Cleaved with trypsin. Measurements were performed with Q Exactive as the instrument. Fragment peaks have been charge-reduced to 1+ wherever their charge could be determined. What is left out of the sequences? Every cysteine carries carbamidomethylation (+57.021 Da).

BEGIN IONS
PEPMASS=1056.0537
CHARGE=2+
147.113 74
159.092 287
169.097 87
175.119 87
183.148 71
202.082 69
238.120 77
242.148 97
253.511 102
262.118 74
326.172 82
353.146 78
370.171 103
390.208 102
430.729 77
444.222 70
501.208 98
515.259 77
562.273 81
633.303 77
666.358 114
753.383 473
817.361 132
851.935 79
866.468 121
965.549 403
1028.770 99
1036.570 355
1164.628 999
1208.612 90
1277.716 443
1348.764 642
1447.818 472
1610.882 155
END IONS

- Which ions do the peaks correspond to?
  169.097	internal PA
175.119	y1+
202.082	b2+
242.148	internal IQ
353.146	b4-NH3+
370.171	b4+
390.208	y4+
501.208	b5+
633.303	internal PAMYVA
666.358	y6+
753.383	y7+
817.361	b8-NH3+
866.468	y8+
965.549	y9+
1036.570	y10+
1164.628	y11+
1277.716	y12+
1348.764	y13+
1447.818	y14+
1610.882	y15+

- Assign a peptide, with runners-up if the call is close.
  NSPAMYVAIQAVLSLYASGR - firm, 99%